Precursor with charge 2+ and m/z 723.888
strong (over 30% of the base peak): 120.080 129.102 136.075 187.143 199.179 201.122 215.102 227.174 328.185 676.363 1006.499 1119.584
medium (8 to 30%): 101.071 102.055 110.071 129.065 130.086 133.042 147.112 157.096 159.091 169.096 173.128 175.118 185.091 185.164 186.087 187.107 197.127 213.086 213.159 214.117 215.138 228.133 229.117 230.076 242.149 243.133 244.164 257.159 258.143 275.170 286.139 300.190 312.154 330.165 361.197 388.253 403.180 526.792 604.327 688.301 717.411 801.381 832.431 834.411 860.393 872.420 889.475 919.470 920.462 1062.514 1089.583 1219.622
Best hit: VDIISSDISELQK
ID confidence: 0.99
Other candidates: nothing close
Modifications: none
Backbone bonds with an ion: 10 of 12
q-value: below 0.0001
Taxon: Sparus aurata
Measured neutral mass: 1445.761 Da
Order not fixed by the main ion series: V1-D2, S9-E10
Peak annotations: 101.071 -> imm. Q, 102.055 -> imm. E, 129.102 -> y1-18, 130.086 -> y1-17, 147.112 -> y1, 187.107 -> a2, 215.102 -> b2, 257.159 -> y2-18, 258.143 -> y2-17, 275.170 -> y2, 300.190 -> a3, 312.154 -> ISE-18 internal, 328.185 -> b3, 330.165 -> ISE internal, 388.253 -> y3, 403.180 -> ISSD internal, 604.327 -> y5, 717.411 -> y6, 832.431 -> y7, 919.470 -> y8, 1006.499 -> y9, 1119.584 -> y10

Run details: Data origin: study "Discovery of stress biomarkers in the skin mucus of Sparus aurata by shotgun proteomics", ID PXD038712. Species: Sparus aurata. Sample details: material: skin mucus; treatment: hypoxia. The digesting enzyme was trypsin. Instrument of acquisition: Q Exactive.